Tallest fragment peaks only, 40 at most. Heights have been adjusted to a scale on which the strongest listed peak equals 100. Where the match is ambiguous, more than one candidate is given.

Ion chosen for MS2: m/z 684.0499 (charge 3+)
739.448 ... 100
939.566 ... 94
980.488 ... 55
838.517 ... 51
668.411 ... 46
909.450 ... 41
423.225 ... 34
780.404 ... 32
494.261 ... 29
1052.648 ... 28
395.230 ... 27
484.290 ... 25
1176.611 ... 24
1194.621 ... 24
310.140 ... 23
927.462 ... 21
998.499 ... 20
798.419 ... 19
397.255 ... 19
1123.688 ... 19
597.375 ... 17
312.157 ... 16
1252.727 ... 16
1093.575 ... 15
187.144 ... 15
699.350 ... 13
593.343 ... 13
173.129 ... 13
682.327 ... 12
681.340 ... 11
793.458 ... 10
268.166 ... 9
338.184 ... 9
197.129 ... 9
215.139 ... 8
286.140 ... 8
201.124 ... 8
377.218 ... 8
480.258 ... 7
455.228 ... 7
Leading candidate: QPTLAMGVEALTVAALSHLK, 99%
Precursor mass error: -0.7 ppm | Bond coverage: 11 of 19 | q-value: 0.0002 | Source protein: Hydrolase YxeP (yxeP3, A0ABY3Z4G2) | Species: Streptomyces rimosus | Precursor neutral mass: 2049.128 Da | Order not fixed by the main ion series: Q1-G7, H18-K20
Fragment ions: 173.129 (int TV-CO); 187.144 (int TL-CO); 197.129 (int TL-H2O); 201.124 (int TV); 215.139 (int TL); 286.140 (int GVE); 310.140 (b3-NH3); 338.184 (int LSH); 397.255 (y3); 423.225 (b4-NH3); 484.290 (y4); 494.261 (b5-NH3); 597.375 (y5); 668.411 (y6); 681.340 (b7-H2O); 682.327 (b7-NH3); 699.350 (b7); 739.448 (y7); 780.404 (b8-H2O); 798.419 (b8); 838.517 (y8); 909.450 (b9-H2O); 927.462 (b9); 939.566 (y9); 980.488 (b10-H2O); 998.499 (b10); 1052.648 (y10); 1093.575 (b11-H2O); 1123.688 (y11); 1194.621 (b12-H2O); 1252.727 (y12)

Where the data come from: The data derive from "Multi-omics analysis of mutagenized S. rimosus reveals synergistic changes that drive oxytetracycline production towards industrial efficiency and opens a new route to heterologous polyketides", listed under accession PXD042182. Source organism: Streptomyces rimosus subsp. rimosus. Sample conditions: material: cells. Cleavage enzyme: trypsin. Instrument for these spectra: Q Exactive HF. Fragment m/z values are singly charged equivalents where a charge could be assigned, and as recorded otherwise.